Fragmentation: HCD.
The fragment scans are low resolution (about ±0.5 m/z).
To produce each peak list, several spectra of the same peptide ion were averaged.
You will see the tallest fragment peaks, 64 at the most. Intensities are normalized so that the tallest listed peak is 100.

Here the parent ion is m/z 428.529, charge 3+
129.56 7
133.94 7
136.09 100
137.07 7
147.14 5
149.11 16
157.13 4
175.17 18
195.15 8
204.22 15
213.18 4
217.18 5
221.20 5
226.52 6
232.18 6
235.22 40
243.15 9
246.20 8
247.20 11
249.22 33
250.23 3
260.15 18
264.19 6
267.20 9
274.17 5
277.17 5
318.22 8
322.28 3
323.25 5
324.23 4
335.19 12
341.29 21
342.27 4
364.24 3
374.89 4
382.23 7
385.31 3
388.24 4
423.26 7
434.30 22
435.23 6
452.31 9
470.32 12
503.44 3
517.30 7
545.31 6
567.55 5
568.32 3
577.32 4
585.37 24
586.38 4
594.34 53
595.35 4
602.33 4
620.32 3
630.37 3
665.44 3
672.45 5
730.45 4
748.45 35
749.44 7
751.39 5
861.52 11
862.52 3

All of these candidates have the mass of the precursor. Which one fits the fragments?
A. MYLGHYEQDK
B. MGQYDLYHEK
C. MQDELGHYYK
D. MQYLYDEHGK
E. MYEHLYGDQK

D. Matched ions (b and y): 5 for A, 2 for B, 3 for C, 11 for D and 2 for E.

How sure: high, 99%
Peak labels: Imm-Y = 136.09, y1 = 147.14, y2 = 204.22, a2 = 232.18, b2-NH3 = 243.15, b2 = 260.15, y3-H2O = 323.25, y3 = 341.29, y6(2+) = 374.89, b3 = 423.26, y4-H2O = 452.31, y4 = 470.32, y5 = 585.37, y5 M+1 = 586.38, y6-H2O = 730.45, y6 = 748.45, y6 M+1 = 749.44, y7 = 861.52, y7 M+1 = 862.52